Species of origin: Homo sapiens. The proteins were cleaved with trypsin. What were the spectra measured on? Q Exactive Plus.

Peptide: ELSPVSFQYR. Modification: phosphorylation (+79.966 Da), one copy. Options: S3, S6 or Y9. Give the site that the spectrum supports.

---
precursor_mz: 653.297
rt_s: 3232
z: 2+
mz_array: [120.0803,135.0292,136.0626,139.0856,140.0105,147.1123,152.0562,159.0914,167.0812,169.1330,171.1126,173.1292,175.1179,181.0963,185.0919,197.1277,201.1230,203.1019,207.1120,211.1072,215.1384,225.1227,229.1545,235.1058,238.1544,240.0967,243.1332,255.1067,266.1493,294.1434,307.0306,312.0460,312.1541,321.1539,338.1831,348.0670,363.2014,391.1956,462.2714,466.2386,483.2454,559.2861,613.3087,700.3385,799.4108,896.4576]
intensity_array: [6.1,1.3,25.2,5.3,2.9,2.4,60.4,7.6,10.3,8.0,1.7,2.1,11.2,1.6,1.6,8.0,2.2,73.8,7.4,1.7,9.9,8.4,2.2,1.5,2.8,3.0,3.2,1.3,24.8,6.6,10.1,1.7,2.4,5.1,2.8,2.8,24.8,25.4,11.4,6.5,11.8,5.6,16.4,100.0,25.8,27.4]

Checked against y5 at 700.3385, y6 at 799.4108 and y7 at 896.4576: S3 fits, no fit for S6. S3 accounts for y5 at 700.3385, y6 at 799.4108 and y7 at 896.4576, which Y9 cannot do. Site = S3; peptide = ELS(+79.97)PVSFQYR.

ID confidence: 99%
Assignments:
120.08  immonium F
169.13  int. PV-CO
175.12  y1
197.13  int. PV
207.11  int. SF-CO
215.14  a2
225.12  b2-H2O
235.11  int. SF
243.13  b2
312.15  b3-H3PO4
321.15  y2-NH3
338.18  y2
391.20  y6-H2O 2+
466.24  y3
483.25  y8-H3PO4 2+
559.29  int. PVSFQ
613.31  y4
700.34  y5
799.41  y6
896.46  y7